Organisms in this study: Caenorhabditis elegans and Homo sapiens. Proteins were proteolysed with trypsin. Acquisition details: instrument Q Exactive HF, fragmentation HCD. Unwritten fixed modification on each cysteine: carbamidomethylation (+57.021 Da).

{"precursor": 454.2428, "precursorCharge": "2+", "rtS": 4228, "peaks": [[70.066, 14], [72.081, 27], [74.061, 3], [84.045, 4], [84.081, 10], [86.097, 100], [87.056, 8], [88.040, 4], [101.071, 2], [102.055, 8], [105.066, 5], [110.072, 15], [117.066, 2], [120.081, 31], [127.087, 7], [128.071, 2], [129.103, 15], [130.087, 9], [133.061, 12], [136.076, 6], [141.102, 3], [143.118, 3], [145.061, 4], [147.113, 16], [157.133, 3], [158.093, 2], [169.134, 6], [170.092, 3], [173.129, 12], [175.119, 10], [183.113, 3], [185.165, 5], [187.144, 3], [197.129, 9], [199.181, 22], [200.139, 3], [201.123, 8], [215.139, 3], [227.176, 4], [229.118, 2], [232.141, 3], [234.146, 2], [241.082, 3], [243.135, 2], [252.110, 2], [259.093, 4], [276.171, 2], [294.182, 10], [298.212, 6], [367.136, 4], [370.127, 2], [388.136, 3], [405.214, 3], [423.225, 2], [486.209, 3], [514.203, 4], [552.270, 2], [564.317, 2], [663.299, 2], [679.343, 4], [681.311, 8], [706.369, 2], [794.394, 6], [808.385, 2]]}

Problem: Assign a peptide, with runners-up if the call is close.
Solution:
1. LLEEEFK: 0.99

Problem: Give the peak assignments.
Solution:
84.045  E-18 immonium
84.081  K-17 immonium
86.097  L/I immonium
102.055  E immonium
120.081  F immonium
129.103  y1-18
130.087  y1-17
147.113  y1
199.181  a2
215.139  int. LE-28
227.176  b2
241.082  int. EE-18
243.135  int. LE
259.093  int. EE
276.171  y2-18
294.182  y2
370.127  int. EEE-18
388.136  int. EEE
405.214  y3-18
423.225  y3
552.270  y4
663.299  y5-18
681.311  y5
794.394  y6

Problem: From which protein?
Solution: Uracil-DNA glycosylase (ung-1, Q9U221, Caenorhabditis elegans), residues 69 to 75.

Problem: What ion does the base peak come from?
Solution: That peak, m/z 86.097, is L/I immonium: the immonium ion of leucine or isoleucine.

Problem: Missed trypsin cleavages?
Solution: It has none.